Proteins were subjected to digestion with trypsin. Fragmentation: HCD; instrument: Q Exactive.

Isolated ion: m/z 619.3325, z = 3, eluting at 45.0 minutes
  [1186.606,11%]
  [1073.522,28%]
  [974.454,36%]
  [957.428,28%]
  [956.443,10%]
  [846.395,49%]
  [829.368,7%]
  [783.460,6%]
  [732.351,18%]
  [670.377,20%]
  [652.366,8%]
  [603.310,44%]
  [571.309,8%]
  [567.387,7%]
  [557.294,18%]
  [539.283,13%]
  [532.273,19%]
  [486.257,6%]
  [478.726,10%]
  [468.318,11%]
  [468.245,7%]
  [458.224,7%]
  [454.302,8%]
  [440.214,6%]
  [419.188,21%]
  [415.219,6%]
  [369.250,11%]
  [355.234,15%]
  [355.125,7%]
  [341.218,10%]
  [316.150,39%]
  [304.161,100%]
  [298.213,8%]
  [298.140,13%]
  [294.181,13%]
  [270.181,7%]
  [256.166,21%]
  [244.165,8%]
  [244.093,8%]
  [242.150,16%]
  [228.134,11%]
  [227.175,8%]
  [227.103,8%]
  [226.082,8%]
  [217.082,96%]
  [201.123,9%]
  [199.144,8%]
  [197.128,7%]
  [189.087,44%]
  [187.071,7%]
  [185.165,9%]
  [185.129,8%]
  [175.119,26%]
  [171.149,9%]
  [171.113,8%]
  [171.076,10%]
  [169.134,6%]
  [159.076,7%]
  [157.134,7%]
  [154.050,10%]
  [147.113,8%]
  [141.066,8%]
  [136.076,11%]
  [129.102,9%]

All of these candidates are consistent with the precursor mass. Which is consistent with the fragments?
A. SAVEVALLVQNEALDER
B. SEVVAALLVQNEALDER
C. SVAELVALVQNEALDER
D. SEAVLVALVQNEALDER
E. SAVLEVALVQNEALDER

B: SEVVAALLVQNEALDER.

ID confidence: very high
Fragment ions:
  157.13 internal-AL-CO
  171.11 internal-VA
  171.15 internal-VV-CO
  175.12 y1+
  185.13 internal-AL
  189.09 a2+
  199.14 internal-VV
  217.08 b2+
  226.08 internal-NE-H2O
  227.18 internal-LL
  228.13 internal-VQ
  242.15 internal-VAA
  244.09 internal-NE
  256.17 internal-AAL
  270.18 internal-VVA
  298.14 b3-H2O+
  298.21 internal-ALL
  304.16 y2+
  316.15 b3+
  341.22 internal-LVQ
  355.23 internal-VAAL
  369.25 internal-AALL
  415.22 b4+
  419.19 y3+
  454.30 internal-LLVQ
  468.25 b5-H2O+
  478.73 y8-H2O++
  486.26 b5+
  532.27 y4+
  539.28 b6-H2O+
  557.29 b6+
  603.31 y5+
  652.37 b7-H2O+
  670.38 b7+
  732.35 y6+
  783.46 b8+
  829.37 y7-NH3+
  846.40 y7+
  956.44 y8-H2O+
  957.43 y8-NH3+
  974.45 y8+
  1073.52 y9+
  1186.61 y10+